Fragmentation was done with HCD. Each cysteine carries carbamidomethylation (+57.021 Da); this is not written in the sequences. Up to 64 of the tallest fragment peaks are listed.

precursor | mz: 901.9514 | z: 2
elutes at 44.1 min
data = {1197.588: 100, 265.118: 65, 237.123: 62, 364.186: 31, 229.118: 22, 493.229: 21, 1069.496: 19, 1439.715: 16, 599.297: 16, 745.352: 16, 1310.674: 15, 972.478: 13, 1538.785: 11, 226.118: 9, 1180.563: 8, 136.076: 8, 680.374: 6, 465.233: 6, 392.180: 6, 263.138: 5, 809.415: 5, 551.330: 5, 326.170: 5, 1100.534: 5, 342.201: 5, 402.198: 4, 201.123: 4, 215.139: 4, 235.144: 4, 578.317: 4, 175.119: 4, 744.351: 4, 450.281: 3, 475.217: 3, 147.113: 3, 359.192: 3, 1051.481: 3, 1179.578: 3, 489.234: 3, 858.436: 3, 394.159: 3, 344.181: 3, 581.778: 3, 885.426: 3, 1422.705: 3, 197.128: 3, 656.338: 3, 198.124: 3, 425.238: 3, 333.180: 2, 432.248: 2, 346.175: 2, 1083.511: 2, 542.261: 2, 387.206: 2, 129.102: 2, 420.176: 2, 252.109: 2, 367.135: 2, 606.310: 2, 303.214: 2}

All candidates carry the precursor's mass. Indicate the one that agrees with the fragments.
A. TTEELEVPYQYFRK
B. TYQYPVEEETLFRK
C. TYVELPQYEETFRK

Answer: C (TYVELPQYEETFRK). Matching the b and y ions to the spectrum gives 3 for A, 5 for B and 17 for C.

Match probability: 99%
Peaks accounted for: {"1197.588": "y9", "265.118": "b2", "237.123": "a2", "364.186": "b3", "229.118": "internal-VE", "493.229": "b4", "1439.715": "y11", "599.297": "y9++", "1310.674": "y10", "972.478": "y7", "1538.785": "y12", "226.118": "internal-PQ", "1180.563": "y9-NH3", "136.076": "Y immonium", "680.374": "y5", "465.233": "a4", "392.180": "internal-YVE", "263.138": "internal-YV", "809.415": "y6", "551.330": "y4", "1100.534": "y8", "342.201": "internal-VEL", "201.123": "internal-VE-CO", "235.144": "internal-YV-CO", "578.317": "a5", "450.281": "y3", "475.217": "b4-H2O", "147.113": "y1", "1179.578": "y9-H2O", "198.124": "internal-PQ-CO", "346.175": "b3-H2O", "1083.511": "y8-NH3", "542.261": "y8-NH3++", "129.102": "y1-H2O", "606.310": "b5", "303.214": "y2"}